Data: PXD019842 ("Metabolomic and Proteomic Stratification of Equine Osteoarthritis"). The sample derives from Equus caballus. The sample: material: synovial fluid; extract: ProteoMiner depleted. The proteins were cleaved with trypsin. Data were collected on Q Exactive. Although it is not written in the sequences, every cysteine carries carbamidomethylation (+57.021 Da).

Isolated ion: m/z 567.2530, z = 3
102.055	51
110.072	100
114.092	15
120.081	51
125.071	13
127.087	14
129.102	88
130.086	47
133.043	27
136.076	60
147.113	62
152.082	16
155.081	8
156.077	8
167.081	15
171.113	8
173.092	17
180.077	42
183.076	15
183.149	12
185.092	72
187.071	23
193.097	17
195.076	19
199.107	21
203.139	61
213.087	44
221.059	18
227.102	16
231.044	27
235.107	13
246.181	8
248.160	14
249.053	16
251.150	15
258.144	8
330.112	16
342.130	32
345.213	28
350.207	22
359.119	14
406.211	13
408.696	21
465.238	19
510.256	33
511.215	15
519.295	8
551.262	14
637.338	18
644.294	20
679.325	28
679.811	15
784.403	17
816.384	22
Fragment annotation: 147.113: y1 +K; 246.181: y2 +V; 406.211: y3 +C; 519.295: y4 +L; 679.325: y5 +C; 816.384: y6 +H; 408.696: y6++; 465.238: y7++ +L; 551.262: y9++ +GD; 644.294: y11++ +GE; 679.811: y12++ +A; 213.087: b2 +DP; 342.130: b3 +E; 511.215: b10++; 129.102: y1-H2O; 130.086: y1-NH3; 195.076: b2-H2O; 185.092: a2; 359.119: internal GEGD; 102.055: E immonium; 110.072: H immonium; 133.043: C(cam) immonium
Candidate sequences:
1) DPEAGEGDLHCLCVK (99%)
Mods: only the fixed ones
Precursor error: +1.8 ppm
Intensity explained: 52%
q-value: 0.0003
Observed mass: 1698.737 Da
Termini: one end was not made by the enzyme
Stretches of unproven order: D1-P2, G5-E6, G7-D8